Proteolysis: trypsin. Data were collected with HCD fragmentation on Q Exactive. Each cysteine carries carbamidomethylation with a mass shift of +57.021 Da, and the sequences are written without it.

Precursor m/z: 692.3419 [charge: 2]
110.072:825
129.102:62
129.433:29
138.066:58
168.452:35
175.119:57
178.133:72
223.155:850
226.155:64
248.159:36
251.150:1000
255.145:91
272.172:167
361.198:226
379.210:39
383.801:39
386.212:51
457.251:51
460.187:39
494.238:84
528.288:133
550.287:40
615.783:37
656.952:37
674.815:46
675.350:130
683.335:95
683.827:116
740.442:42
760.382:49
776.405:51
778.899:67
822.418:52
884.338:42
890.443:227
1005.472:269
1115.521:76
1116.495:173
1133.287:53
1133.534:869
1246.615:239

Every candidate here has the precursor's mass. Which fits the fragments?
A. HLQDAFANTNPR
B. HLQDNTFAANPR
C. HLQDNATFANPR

Answer B: HLQDNTFAANPR.

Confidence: high
Identified fragments:
- immonium H, 110.072
- y1, 175.119
- a2, 223.155
- b2, 251.150
- y2-NH3, 255.145
- y2, 272.172
- b3-H2O, 361.198
- b3, 379.210
- y3, 386.212
- y4, 457.251
- b4, 494.238
- y5, 528.288
- y6, 675.350
- prec-H2O²⁺, 683.335
- prec-NH3²⁺, 683.827
- y7, 776.405
- y8, 890.443
- y9, 1005.472
- y10-H2O, 1115.521
- y10, 1133.534
- y11, 1246.615